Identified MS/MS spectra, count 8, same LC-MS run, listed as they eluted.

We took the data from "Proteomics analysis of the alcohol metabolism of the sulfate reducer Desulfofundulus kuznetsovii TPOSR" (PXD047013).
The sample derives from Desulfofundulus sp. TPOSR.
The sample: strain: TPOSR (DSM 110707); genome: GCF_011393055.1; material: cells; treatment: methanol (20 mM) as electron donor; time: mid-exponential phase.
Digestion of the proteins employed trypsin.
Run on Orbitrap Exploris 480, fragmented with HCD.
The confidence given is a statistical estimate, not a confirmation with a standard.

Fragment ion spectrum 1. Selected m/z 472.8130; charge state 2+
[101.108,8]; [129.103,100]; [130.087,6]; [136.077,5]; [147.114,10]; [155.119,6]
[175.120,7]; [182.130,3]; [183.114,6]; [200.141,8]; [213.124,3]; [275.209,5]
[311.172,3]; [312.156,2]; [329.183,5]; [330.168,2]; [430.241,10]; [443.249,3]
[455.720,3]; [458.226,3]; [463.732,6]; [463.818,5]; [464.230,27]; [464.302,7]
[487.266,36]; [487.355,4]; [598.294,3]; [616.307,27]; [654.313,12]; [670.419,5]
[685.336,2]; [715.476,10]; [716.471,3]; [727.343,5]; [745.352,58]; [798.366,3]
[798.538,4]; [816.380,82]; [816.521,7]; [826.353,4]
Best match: KTVELVKK
Confidence in the match: good, 90%
Could also be: none found
Ions assigned:
[101.108,8] a1; [129.103,100] y1-H2O; [130.087,6] y1-NH3; [136.077,5] unknown; [147.114,10] y1; [155.119,6] unknown
[175.120,7] unknown; [182.130,3] unknown; [183.114,6] unknown; [200.141,8] unknown; [213.124,3] b2-NH3; [275.209,5] y2
[311.172,3] unknown; [312.156,2] unknown; [329.183,5] unknown; [330.168,2] unknown; [430.241,10] unknown; [443.249,3] unknown
[455.720,3] unknown; [458.226,3] unknown; [463.732,6] unknown; [463.818,5] unknown; [464.230,27] unknown; [464.302,7] precursor-NH3++
[487.266,36] unknown; [487.355,4] y4; [598.294,3] unknown; [616.307,27] unknown; [654.313,12] unknown; [670.419,5] b6
[685.336,2] unknown; [715.476,10] y6; [716.471,3] unknown; [727.343,5] unknown; [745.352,58] unknown; [798.366,3] unknown
[798.538,4] unknown; [816.380,82] unknown; [816.521,7] y7; [826.353,4] unknown

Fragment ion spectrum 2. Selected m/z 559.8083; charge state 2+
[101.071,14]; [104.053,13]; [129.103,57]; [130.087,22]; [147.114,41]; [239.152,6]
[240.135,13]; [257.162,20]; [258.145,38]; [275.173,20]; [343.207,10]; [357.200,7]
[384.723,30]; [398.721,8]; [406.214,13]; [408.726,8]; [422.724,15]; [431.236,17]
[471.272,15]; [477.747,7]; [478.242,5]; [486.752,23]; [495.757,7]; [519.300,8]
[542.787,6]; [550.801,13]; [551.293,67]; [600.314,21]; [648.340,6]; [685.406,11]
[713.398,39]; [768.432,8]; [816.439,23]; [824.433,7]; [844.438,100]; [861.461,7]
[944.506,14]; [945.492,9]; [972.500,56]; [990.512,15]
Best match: AKRDELMQK
Confidence in the match: firm, 99%
Could also be: none found
Ions assigned:
[101.071,14] imm. Q; [104.053,13] imm. M; [129.103,57] y1-H2O; [130.087,22] y1-NH3; [147.114,41] y1; [239.152,6] unknown
[240.135,13] unknown; [257.162,20] y2-H2O; [258.145,38] y2-NH3; [275.173,20] y2; [343.207,10] unknown; [357.200,7] b6++
[384.723,30] unknown; [398.721,8] unknown; [406.214,13] y3; [408.726,8] unknown; [422.724,15] b7++; [431.236,17] unknown
[471.272,15] b4; [477.747,7] b8-H2O++; [478.242,5] b8-NH3++; [486.752,23] b8++; [495.757,7] unknown; [519.300,8] y4
[542.787,6] unknown; [550.801,13] precursor-H2O++; [551.293,67] precursor-NH3++; [600.314,21] b5; [648.340,6] y5; [685.406,11] a6
[713.398,39] b6; [768.432,8] unknown; [816.439,23] a7; [824.433,7] unknown; [844.438,100] b7; [861.461,7] unknown
[944.506,14] a8; [945.492,9] unknown; [972.500,56] b8; [990.512,15] unknown

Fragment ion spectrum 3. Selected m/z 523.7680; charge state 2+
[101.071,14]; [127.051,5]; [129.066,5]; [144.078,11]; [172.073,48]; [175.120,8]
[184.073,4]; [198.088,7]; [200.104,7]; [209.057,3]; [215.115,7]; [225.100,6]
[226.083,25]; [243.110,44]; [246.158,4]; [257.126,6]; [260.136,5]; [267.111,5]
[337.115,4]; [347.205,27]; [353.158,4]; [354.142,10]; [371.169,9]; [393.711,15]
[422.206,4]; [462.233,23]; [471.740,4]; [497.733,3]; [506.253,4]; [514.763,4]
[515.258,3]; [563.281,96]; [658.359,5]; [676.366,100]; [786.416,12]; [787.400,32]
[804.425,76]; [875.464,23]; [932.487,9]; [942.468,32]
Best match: NGAQLTDTAR
Confidence in the match: firm, 99%
Could also be: none found
Ions assigned:
[101.071,14] imm. Q; [127.051,5] unknown; [129.066,5] int GA; [144.078,11] a2; [172.073,48] b2; [175.120,8] y1
[184.073,4] unknown; [198.088,7] unknown; [200.104,7] int AQ; [209.057,3] unknown; [215.115,7] a3; [225.100,6] b3-H2O
[226.083,25] b3-NH3; [243.110,44] b3; [246.158,4] y2; [257.126,6] int GAQ; [260.136,5] unknown; [267.111,5] unknown
[337.115,4] unknown; [347.205,27] y3; [353.158,4] b4-H2O; [354.142,10] b4-NH3; [371.169,9] b4; [393.711,15] y7-H2O++
[422.206,4] unknown; [462.233,23] y4; [471.740,4] unknown; [497.733,3] unknown; [506.253,4] unknown; [514.763,4] precursor-H2O++
[515.258,3] precursor-NH3++; [563.281,96] y5; [658.359,5] y6-H2O; [676.366,100] y6; [786.416,12] y7-H2O; [787.400,32] y7-NH3
[804.425,76] y7; [875.464,23] y8; [932.487,9] y9; [942.468,32] unknown

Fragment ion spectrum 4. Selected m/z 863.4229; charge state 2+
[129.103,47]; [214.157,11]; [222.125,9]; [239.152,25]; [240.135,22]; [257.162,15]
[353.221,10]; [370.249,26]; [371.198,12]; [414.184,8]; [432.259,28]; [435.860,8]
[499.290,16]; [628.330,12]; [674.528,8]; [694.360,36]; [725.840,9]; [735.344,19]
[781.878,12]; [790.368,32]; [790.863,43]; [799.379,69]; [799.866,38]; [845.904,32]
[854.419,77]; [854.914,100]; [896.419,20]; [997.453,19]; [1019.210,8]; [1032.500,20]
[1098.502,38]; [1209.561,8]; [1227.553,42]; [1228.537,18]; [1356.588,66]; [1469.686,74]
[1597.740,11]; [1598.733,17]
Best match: KQIEETTSDFDREK
Confidence in the match: firm, 99%
Could also be: none found
Ions assigned:
[129.103,47] y1-H2O; [214.157,11] unknown; [222.125,9] unknown; [239.152,25] b2-H2O; [240.135,22] b2-NH3; [257.162,15] b2
[353.221,10] b3-NH3; [370.249,26] b3; [371.198,12] unknown; [414.184,8] unknown; [432.259,28] y3; [435.860,8] unknown
[499.290,16] b4; [628.330,12] b5; [674.528,8] unknown; [694.360,36] y5; [725.840,9] b12++; [735.344,19] y12++
[781.878,12] unknown; [790.368,32] b13++; [790.863,43] y13-NH3++; [799.379,69] y13++; [799.866,38] unknown; [845.904,32] unknown
[854.419,77] precursor-H2O++; [854.914,100] precursor-NH3++; [896.419,20] y7; [997.453,19] y8; [1019.210,8] unknown; [1032.500,20] b9
[1098.502,38] y9; [1209.561,8] y10-H2O; [1227.553,42] y10; [1228.537,18] unknown; [1356.588,66] y11; [1469.686,74] y12
[1597.740,11] y13; [1598.733,17] y13 isotope

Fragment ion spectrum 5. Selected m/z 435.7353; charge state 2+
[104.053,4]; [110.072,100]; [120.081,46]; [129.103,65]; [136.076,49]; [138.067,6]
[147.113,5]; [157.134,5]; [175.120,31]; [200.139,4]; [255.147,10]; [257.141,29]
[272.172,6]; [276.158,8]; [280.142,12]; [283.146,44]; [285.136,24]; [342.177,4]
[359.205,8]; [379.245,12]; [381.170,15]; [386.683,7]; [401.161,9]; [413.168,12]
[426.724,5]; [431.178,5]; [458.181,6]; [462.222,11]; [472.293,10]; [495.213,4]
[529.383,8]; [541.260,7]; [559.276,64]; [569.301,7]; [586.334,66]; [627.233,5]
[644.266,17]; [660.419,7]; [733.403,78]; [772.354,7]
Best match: HFNISPR
Confidence in the match: firm, 99%
Could also be: none found
Ions assigned:
[104.053,4] unknown; [110.072,100] imm. H; [120.081,46] imm. F; [129.103,65] unknown; [136.076,49] unknown; [138.067,6] unknown
[147.113,5] unknown; [157.134,5] unknown; [175.120,31] y1; [200.139,4] unknown; [255.147,10] y2-NH3; [257.141,29] a2
[272.172,6] y2; [276.158,8] unknown; [280.142,12] unknown; [283.146,44] unknown; [285.136,24] b2; [342.177,4] y3-NH3
[359.205,8] y3; [379.245,12] unknown; [381.170,15] b3-H2O; [386.683,7] unknown; [401.161,9] unknown; [413.168,12] unknown
[426.724,5] unknown; [431.178,5] unknown; [458.181,6] unknown; [462.222,11] unknown; [472.293,10] y4; [495.213,4] unknown
[529.383,8] unknown; [541.260,7] unknown; [559.276,64] unknown; [569.301,7] unknown; [586.334,66] y5; [627.233,5] unknown
[644.266,17] unknown; [660.419,7] unknown; [733.403,78] y6; [772.354,7] unknown

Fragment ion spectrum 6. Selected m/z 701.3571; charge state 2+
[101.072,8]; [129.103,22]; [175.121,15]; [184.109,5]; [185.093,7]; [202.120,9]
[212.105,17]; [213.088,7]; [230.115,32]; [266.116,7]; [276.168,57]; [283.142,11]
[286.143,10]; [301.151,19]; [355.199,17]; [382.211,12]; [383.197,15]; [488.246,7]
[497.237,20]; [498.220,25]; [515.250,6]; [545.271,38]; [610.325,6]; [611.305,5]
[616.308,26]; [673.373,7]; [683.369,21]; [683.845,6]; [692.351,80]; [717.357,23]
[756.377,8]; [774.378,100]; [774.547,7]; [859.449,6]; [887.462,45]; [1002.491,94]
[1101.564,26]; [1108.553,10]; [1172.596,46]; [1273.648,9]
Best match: QTAVDLGTAGPDTR
Confidence in the match: firm, 99%
Could also be: none found
Ions assigned:
[101.072,8] a1; [129.103,22] unknown; [175.121,15] y1; [184.109,5] unknown; [185.093,7] unknown; [202.120,9] a2
[212.105,17] b2-H2O; [213.088,7] b2-NH3; [230.115,32] b2; [266.116,7] unknown; [276.168,57] y2; [283.142,11] b3-H2O
[286.143,10] int AVD; [301.151,19] b3; [355.199,17] unknown; [382.211,12] b4-H2O; [383.197,15] b4-NH3; [488.246,7] y4
[497.237,20] b5-H2O; [498.220,25] b5-NH3; [515.250,6] b5; [545.271,38] y5; [610.325,6] b6-H2O; [611.305,5] b6-NH3
[616.308,26] y6; [673.373,7] unknown; [683.369,21] unknown; [683.845,6] unknown; [692.351,80] precursor-H2O++; [717.357,23] y7
[756.377,8] unknown; [774.378,100] y8; [774.547,7] unknown; [859.449,6] unknown; [887.462,45] y9; [1002.491,94] y10
[1101.564,26] y11; [1108.553,10] unknown; [1172.596,46] y12; [1273.648,9] y13

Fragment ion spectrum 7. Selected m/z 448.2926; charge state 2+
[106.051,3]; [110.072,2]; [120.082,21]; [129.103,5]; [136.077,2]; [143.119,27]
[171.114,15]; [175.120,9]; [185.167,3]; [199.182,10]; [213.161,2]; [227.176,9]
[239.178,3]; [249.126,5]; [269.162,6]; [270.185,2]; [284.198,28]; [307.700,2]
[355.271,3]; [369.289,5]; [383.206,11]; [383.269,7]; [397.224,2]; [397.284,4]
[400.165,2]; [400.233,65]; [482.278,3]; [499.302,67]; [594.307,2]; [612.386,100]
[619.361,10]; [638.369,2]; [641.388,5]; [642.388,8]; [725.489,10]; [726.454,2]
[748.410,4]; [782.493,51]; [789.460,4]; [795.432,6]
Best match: LGIIVPQR
Confidence in the match: firm, 99%
Could also be: none found
Ions assigned:
[106.051,3] unknown; [110.072,2] unknown; [120.082,21] unknown; [129.103,5] unknown; [136.077,2] unknown; [143.119,27] a2
[171.114,15] b2; [175.120,9] y1; [185.167,3] int IV-CO; [199.182,10] int II-CO; [213.161,2] int IV; [227.176,9] int II
[239.178,3] unknown; [249.126,5] unknown; [269.162,6] unknown; [270.185,2] unknown; [284.198,28] b3; [307.700,2] unknown
[355.271,3] unknown; [369.289,5] a4; [383.206,11] y3-NH3; [383.269,7] int GIIV; [397.224,2] unknown; [397.284,4] b4
[400.165,2] unknown; [400.233,65] y3; [482.278,3] y4-NH3; [499.302,67] y4; [594.307,2] unknown; [612.386,100] y5
[619.361,10] unknown; [638.369,2] unknown; [641.388,5] unknown; [642.388,8] unknown; [725.489,10] unknown; [726.454,2] unknown
[748.410,4] unknown; [782.493,51] y7; [789.460,4] unknown; [795.432,6] unknown

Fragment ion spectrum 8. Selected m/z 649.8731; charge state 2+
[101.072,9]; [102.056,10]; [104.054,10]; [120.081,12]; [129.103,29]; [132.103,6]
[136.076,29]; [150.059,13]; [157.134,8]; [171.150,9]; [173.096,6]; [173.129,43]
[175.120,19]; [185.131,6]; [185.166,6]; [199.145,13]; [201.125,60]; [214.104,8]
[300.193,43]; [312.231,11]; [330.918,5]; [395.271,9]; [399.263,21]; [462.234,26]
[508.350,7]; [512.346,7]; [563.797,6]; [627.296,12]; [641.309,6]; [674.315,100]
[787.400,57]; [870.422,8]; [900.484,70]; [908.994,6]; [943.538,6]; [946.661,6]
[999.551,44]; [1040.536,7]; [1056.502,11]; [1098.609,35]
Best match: TVVVLLPDTGER
Confidence in the match: firm, 99%
Could also be: none found
Ions assigned:
[101.072,9] unknown; [102.056,10] imm. E; [104.054,10] unknown; [120.081,12] unknown; [129.103,29] unknown; [132.103,6] unknown
[136.076,29] unknown; [150.059,13] unknown; [157.134,8] unknown; [171.150,9] int VV-CO; [173.096,6] unknown; [173.129,43] a2
[175.120,19] y1; [185.131,6] unknown; [185.166,6] unknown; [199.145,13] int VV; [201.125,60] b2; [214.104,8] unknown
[300.193,43] b3; [312.231,11] int VVL; [330.918,5] unknown; [395.271,9] unknown; [399.263,21] b4; [462.234,26] y4
[508.350,7] unknown; [512.346,7] b5; [563.797,6] unknown; [627.296,12] unknown; [641.309,6] unknown; [674.315,100] y6
[787.400,57] y7; [870.422,8] unknown; [900.484,70] y8; [908.994,6] unknown; [943.538,6] unknown; [946.661,6] unknown
[999.551,44] y9; [1040.536,7] unknown; [1056.502,11] unknown; [1098.609,35] unknown